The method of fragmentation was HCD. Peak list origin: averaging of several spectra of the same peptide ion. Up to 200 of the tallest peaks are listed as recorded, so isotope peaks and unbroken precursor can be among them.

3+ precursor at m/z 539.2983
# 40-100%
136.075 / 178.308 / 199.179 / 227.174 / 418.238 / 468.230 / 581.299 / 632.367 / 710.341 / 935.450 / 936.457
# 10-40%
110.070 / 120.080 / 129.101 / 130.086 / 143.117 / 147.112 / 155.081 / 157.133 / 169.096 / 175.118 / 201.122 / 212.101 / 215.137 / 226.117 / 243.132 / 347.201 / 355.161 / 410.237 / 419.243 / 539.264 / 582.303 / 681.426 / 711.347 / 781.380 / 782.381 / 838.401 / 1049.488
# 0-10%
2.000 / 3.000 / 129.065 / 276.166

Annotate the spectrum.
m/z 175.12: y1 +R
m/z 276.17: y2 +T
m/z 347.20: y3 +A
m/z 418.24: y4 +A
m/z 581.30: y5 +Y
m/z 710.34: y6 +E
m/z 781.38: y7 +A
m/z 838.40: y8 +G
m/z 935.45: y9 +P
m/z 468.23: y9²⁺
m/z 1049.49: y10 +N
m/z 227.17: b2 +LI
m/z 681.43: b7
m/z 199.18: a2
m/z 129.07: internal GA
m/z 155.08: internal PG
m/z 212.10: internal NP
m/z 226.12: internal PGA
m/z 355.16: internal PGAE
m/z 136.08: Imm-Y
m/z 419.24: y4 M+1
m/z 582.30: y5 M+1
m/z 711.35: y6 M+1
m/z 782.38: y7 M+1
m/z 936.46: y9 M+1

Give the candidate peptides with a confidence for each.
LIVGLANPGAEYAATR - confident, 99%

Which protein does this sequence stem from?
Peptidyl-tRNA hydrolase (pth, P0A7D1), residues 5 to 20.

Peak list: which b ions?
b2 and b7.

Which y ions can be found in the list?
y1, y2, y3, y4, y5, y6, y7, y8, y9 and y10.